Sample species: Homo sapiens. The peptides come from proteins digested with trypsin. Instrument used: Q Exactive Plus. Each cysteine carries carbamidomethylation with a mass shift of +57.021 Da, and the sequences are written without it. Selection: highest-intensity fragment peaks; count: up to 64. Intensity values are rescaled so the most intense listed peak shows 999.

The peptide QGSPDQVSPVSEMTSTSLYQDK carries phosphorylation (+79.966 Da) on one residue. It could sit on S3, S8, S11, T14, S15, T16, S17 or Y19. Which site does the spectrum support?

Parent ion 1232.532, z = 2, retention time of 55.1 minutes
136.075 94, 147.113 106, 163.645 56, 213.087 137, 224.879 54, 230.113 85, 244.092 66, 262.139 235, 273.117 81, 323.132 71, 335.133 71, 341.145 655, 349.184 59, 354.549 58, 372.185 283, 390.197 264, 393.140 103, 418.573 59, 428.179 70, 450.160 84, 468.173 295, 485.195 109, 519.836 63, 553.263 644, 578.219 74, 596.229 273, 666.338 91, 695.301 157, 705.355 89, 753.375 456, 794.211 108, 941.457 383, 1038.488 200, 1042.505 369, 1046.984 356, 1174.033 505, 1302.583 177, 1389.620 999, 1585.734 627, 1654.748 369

With the modification on S8 there is a fit to y12 at 1389.620 and y14 at 1585.734; with it on S11 there is not. The evidence from b3 at 273.117 and b5 at 485.195 fits S8 and not S3. The site that agrees with y9 at 1042.505, y12 at 1389.620 and y14 at 1585.734 is S8 and not T14. The site of modification is S8; the peptide is QGSPDQVS[+79.9663]PVSEMTSTSLYQDK.

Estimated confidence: 99%
Assignments:
- immonium Y, 136.075
- y1, 147.113
- PD internal, 213.087
- DQ internal, 244.092
- y2, 262.139
- b3, 273.117
- PDQ internal, 341.145
- y3-H2O, 372.185
- y3, 390.197
- SPDQ internal, 428.179
- b5-NH3, 468.173
- b5, 485.195
- y4, 553.263
- b6-NH3, 596.229
- y5, 666.338
- y12²⁺, 695.301
- y6, 753.375
- y8, 941.457
- y9, 1042.505
- y11, 1302.583
- y12, 1389.620
- y14, 1585.734
- y15-H3PO4, 1654.748